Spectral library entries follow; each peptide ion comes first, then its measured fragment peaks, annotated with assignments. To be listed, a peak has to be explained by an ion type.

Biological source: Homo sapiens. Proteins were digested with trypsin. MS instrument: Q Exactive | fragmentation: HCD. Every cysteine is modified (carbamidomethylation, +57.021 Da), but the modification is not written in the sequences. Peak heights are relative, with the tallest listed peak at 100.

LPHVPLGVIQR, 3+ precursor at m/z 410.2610
86.097,100 <Imm-L/I>
110.072,3 <Imm-H>
175.122,7 <y1>
183.152,3 <a2>
208.639,3 <y3(2+)>
303.183,9 <y2>
348.209,2 <b3>
416.268,19 <y3>
419.282,2 <a4>
447.277,8 <b4>
515.332,4 <y4>
544.333,4 <b5>
572.358,19 <y5>
601.354,2 <PHVPLG internal>
714.430,5 <b7>
782.494,5 <y7>
Certainty: 99%

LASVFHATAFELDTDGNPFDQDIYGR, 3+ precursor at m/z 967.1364
201.127,8 <LD-28 internal>
217.085,6 <DT internal>
229.121,10 <LD internal>
232.143,15 <y2>
360.158,8 <PFD internal>
395.208,23 <y3>
508.294,14 <y4>
555.772,32 <y9(2+)>
603.247,8 <PFDQD internal>
623.322,11 <y5>
726.404,10 <b7>
751.386,24 <y6>
827.453,8 <b8>
866.412,27 <y7>
880.471,8 <b9-18>
898.490,13 <b9>
1013.482,17 <y8>
1045.554,16 <b10>
1092.514,5 <y9-18>
1110.539,100 <y9>
1174.610,31 <b11>
1224.579,8 <y10>
1281.605,14 <y11>
1287.693,14 <b12>
1402.729,14 <b13>
Certainty: 99%

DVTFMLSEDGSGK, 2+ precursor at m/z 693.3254
102.056,100 <Imm-E>
120.082,66 <Imm-F>
129.103,46 <y1-18>
147.114,48 <y1>
187.110,86 <a2>
215.105,46 <b2>
298.143,49 <b3-18>
316.152,32 <b3>
348.193,27 <y4>
445.209,34 <b4-18>
463.220,36 <b4>
679.297,76 <y7>
689.339,61 <b6-18>
792.384,82 <y8>
923.427,84 <b8>
1070.506,38 <y10>
1171.543,28 <y11>
Certainty: 99%